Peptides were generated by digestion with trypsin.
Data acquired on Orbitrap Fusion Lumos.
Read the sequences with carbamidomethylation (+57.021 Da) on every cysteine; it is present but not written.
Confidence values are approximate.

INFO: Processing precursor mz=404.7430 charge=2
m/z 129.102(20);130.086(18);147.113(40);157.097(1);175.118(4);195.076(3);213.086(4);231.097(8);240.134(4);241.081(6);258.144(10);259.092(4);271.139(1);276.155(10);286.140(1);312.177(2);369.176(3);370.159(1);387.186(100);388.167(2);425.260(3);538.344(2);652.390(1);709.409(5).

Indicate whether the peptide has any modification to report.
No modifications to list.

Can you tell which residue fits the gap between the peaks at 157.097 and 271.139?
Peak-to-peak difference 114.042; matches asparagine (N), residue mass 114.043.

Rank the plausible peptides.
VGNILHR
Conf.: 99%

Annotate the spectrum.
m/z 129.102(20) [a2];130.086(18) [n/a];147.113(40) [n/a];157.097(1) [b2];175.118(4) [y1];195.076(3) [n/a];213.086(4) [n/a];231.097(8) [n/a];240.134(4) [n/a];241.081(6) [n/a];258.144(10) [n/a];259.092(4) [n/a];271.139(1) [b3];276.155(10) [n/a];286.140(1) [n/a];312.177(2) [y2];369.176(3) [n/a];370.159(1) [n/a];387.186(100) [n/a];388.167(2) [n/a];425.260(3) [y3];538.344(2) [y4];652.390(1) [y5];709.409(5) [y6].

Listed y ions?
y1, y2, y3, y4, y5 and y6.